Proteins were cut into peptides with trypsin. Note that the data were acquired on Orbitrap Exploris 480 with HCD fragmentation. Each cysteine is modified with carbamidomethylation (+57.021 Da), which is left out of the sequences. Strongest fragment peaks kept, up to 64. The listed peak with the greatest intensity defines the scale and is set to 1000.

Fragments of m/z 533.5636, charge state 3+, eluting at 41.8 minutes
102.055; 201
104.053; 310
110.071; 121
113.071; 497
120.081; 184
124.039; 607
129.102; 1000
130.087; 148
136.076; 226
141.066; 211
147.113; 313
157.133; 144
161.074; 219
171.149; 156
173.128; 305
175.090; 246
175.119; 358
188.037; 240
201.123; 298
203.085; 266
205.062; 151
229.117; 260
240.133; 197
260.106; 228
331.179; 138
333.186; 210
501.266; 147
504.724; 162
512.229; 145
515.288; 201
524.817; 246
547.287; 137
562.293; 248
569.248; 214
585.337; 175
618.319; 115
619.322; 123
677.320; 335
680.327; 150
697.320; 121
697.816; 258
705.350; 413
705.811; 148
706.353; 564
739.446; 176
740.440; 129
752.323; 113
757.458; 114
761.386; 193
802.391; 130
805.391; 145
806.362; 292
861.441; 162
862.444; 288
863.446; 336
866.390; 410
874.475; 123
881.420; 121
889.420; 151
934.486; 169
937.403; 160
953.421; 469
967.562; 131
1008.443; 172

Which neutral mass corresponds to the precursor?
From (m/z − 1.00728) × 3 we get 1597.669 Da.

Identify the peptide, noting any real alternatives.
GM(ox)GSLEAMEN(deam)GSKDR, confident, 99%

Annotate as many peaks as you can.
y1 at 175.119, y5 at 562.293, y6 at 677.320, y7 at 806.362, y8 at 937.403, y9 at 1008.443, y9^2 at 504.724, y10^2 at 569.248, y13^2 at 697.816, b2 at 205.062, b2-64 at 141.066, p-64^3 at 512.229, Imm-E at 102.055, Imm-M at 104.053

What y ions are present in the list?
y1, y5, y6, y7, y8, y9, y10 and y13.

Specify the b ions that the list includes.
b2.

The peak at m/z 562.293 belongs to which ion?
The ion y5 accounts for m/z 562.293: the last 5 residues (GSKDR), charge 1+.

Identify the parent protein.
Inosine-5'-monophosphate dehydrogenase (guaB, Q8A126, Bacteroides thetaiotaomicron), residues 391 to 405; number of other genes with the same peptide: 2.